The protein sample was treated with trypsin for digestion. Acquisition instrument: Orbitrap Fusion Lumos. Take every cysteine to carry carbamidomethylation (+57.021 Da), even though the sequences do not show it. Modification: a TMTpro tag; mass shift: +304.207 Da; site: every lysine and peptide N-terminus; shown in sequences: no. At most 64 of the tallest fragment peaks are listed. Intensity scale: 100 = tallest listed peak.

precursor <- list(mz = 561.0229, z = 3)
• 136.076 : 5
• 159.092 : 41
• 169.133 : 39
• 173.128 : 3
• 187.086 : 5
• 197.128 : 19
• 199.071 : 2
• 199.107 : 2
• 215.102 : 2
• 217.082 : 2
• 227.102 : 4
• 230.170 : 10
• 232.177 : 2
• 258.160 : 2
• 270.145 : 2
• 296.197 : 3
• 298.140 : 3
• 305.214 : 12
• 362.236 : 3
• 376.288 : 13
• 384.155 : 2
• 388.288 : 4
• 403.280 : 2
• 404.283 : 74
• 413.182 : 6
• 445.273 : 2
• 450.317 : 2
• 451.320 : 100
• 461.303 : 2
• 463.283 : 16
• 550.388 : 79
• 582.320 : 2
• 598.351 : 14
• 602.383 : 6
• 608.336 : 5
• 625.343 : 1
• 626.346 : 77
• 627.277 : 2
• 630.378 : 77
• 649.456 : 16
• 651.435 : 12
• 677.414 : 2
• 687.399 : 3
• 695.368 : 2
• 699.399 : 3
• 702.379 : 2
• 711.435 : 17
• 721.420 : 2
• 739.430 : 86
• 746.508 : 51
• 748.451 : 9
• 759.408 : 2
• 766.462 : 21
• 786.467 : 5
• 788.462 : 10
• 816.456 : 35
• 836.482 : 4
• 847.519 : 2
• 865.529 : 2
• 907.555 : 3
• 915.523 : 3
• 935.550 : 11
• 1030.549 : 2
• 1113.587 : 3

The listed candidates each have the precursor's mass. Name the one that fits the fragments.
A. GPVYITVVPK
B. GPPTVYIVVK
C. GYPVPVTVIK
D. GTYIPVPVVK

Choose D, GTYIPVPVVK. Ion types: b and y; matched: 5 for A, 4 for B, 3 for C and 10 for D.

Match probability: 99%
Ions assigned:
136.076	Imm-Y
169.133	int(PV-CO)
197.128	int(PV)
296.197	int(VPV)
305.214	cleaved tag
362.236	b1
445.273	b2-H2O
451.320	y1
463.283	b2
550.388	y2
598.351	a3
608.336	b3-H2O
626.346	b3
649.456	y3
711.435	a4
721.420	b4-H2O
739.430	b4
746.508	y4
836.482	b5
907.555	a6
935.550	b6
Probably mixed in: VPEWVDTVK, charge 3, m/z 561.00; its peaks: b3 630.378, y3 651.435, y4 766.462, b4 816.456, y5 865.529, b5 915.523, b6 1030.549